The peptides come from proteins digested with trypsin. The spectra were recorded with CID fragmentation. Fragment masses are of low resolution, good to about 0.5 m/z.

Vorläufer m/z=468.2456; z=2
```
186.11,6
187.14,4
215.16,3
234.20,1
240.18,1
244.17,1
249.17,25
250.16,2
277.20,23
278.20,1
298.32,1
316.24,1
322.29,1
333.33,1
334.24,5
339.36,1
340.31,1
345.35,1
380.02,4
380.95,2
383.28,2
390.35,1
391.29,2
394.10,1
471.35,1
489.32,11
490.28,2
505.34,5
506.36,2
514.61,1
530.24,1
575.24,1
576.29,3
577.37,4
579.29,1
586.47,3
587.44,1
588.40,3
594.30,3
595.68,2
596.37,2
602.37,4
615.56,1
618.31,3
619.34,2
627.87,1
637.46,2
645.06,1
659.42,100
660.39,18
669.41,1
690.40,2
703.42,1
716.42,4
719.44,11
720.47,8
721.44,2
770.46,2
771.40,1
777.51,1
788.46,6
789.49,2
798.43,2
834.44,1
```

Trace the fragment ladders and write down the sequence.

The 2+ precursor ion, m/z 468.2456, has neutral mass 934.477 Da.

Start at 19.018 (water plus a proton) and follow the y series from the C-terminus:
y(n) 489.32: +470.30 = an open gap
y(n) 602.37: +113.05 = L/I
y(n) 659.42: +57.05 = G
y(n) 788.46: +129.04 = E
What remains between the final y ion and the whole peptide (MH+)? 147.02 = F

b series read N-terminus first; origin at a proton (1.007):
b2 277.20: +276.19 = maybe E + F, or E + M(+15.99), or L/I + Y; order not shown
b3 334.24: +57.04 = G
b5 576.29: +242.05 = maybe E + L/I, or K/Q + N; order not shown
Spacing between the final b ion and MH+ minus water: 341.18 = an open gap

Across the two ladders, b 576.29 to the complement of y 489.32: 129.12 = E

From these steps alone: FEGLE<gap 341.18>. Any L could be I.

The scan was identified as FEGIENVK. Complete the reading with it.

- NVK: calculated 341.206, observed 341.18
Its calculated mass is 934.476 Da, and the precursor gives 934.477.

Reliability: confident
Matched peaks: a2+ at 249.17; b2+ at 277.20; b3+ at 334.24; y4+ at 489.32; y4+ M+1 at 490.28; b5+ at 576.29; y5+ at 602.37; y6+ at 659.42; y6+ M+1 at 660.39; y7+ at 788.46